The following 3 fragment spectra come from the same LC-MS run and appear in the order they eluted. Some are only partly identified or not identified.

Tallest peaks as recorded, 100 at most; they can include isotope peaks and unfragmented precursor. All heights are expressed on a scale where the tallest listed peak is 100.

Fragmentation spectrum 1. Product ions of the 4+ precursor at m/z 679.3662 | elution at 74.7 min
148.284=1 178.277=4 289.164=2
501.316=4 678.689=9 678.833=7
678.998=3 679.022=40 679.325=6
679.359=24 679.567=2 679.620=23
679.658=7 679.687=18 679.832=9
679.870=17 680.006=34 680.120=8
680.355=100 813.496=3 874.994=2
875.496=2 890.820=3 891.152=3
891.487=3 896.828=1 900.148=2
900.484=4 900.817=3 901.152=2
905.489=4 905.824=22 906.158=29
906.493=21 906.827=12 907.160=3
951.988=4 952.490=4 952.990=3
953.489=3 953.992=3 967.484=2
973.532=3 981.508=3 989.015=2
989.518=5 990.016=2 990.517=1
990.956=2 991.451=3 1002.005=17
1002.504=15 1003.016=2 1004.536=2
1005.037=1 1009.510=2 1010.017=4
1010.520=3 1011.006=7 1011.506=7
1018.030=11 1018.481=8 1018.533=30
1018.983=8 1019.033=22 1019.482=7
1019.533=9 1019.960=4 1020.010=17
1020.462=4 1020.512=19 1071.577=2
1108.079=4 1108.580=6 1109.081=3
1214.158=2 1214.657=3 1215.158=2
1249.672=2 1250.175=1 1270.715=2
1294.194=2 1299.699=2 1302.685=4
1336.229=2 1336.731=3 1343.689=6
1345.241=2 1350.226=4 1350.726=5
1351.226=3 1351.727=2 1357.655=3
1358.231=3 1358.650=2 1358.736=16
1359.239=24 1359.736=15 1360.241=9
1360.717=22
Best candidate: TEVTGDHIPTPQDLPQRKPSLVASK (0.90)
Protein match: cAMP-regulated phosphoprotein 19 (Arpp19, P56212)
Explained peaks: 289.164: z(3); 501.316: z(5); 813.496: z(8); 874.994: z(16)++; 875.496: z(16)++ iso1; 905.489: parent+++; 951.988: c(17)++; 952.490: c(17)++ iso1; 952.990: c(17)++ iso2; 953.489: c(17)++ iso3; 967.484: c(9); 1108.079: c(20)++; 1108.580: c(20)++ iso1; 1109.081: c(20)++ iso2; 1214.158: c(22)++; 1214.657: c(22)++ iso1; 1215.158: c(22)++ iso2; 1249.672: c(23)++; 1250.175: c(23)++ iso1

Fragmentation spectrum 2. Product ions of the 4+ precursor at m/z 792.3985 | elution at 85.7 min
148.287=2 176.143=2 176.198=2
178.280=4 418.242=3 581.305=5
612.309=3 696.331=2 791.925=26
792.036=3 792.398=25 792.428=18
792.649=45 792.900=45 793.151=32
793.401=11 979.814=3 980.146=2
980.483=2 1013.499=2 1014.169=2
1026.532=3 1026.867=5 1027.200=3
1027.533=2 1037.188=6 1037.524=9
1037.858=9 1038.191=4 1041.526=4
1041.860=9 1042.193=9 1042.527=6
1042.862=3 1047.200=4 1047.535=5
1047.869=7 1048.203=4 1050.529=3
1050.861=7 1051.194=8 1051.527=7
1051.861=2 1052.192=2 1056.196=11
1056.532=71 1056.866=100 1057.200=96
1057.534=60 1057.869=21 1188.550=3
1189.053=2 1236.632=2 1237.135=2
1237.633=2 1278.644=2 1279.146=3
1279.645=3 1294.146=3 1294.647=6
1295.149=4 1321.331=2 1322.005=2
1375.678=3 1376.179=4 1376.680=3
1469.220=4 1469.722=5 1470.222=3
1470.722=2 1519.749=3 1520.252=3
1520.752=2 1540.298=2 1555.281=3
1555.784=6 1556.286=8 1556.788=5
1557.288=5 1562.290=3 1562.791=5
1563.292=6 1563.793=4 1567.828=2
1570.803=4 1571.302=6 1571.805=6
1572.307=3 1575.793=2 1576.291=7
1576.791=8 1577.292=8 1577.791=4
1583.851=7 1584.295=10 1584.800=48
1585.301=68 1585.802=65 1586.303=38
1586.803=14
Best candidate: ITENHQVSIIAGRPM(+15.99)HC(+57.02)QVPGIDYSLSK (0.90)
Protein match: Teneurin-2 (Tenm2, Q9WTS5)
Explained peaks: 418.242: z(4); 581.305: z(5); 612.309: c(5); 696.331: z(6); 792.398: parent++++; 792.649: parent++++ iso1; 792.900: parent++++ iso2; 793.151: parent++++ iso3; 1056.196: parent+++; 1236.632: c(22)++; 1237.135: c(22)++ iso1; 1237.633: c(22)++ iso2; 1278.644: z(23)++; 1279.146: z(23)++ iso1; 1279.645: z(23)++ iso2; 1294.146: c(23)++; 1294.647: c(23)++ iso1; 1295.149: c(23)++ iso2; 1375.678: c(24)++; 1376.179: c(24)++ iso1; 1376.680: c(24)++ iso2

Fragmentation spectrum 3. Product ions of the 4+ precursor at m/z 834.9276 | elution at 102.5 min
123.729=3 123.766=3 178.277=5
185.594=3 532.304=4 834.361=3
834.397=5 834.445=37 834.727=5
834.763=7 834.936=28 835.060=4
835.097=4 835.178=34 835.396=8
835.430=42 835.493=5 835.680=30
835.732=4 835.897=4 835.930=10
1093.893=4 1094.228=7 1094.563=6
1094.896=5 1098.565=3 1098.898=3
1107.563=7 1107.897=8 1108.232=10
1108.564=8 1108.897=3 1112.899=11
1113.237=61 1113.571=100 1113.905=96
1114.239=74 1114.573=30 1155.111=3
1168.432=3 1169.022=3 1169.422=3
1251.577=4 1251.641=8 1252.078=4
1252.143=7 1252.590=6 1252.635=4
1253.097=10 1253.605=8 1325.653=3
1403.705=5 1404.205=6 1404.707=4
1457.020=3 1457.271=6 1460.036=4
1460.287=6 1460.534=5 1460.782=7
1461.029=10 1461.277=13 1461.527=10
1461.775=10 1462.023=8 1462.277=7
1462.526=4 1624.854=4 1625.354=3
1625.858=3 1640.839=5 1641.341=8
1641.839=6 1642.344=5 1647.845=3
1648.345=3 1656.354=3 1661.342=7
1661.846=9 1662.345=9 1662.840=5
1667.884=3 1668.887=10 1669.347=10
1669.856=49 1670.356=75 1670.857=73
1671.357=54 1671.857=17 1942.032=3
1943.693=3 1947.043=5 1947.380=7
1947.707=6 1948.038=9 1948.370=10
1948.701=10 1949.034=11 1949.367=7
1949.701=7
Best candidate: VIHQPPLPPPPPPYNHPHQFC(+57.02)PPGSM(+15.99)LLR (0.60)
Explained peaks: 532.304: z(4); 1112.899: parent+++; 1403.705: c(25)++; 1404.205: c(25)++ iso1; 1404.707: c(25)++ iso2

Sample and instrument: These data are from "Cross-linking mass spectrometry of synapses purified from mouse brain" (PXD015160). Source organism: Mus musculus. The sample: material: hippocampal synaptosomes; treatment: DSSO cross-linking. For digestion, trypsin was used. Fragment spectra were generated by ETD and measured on LTQ Orbitrap.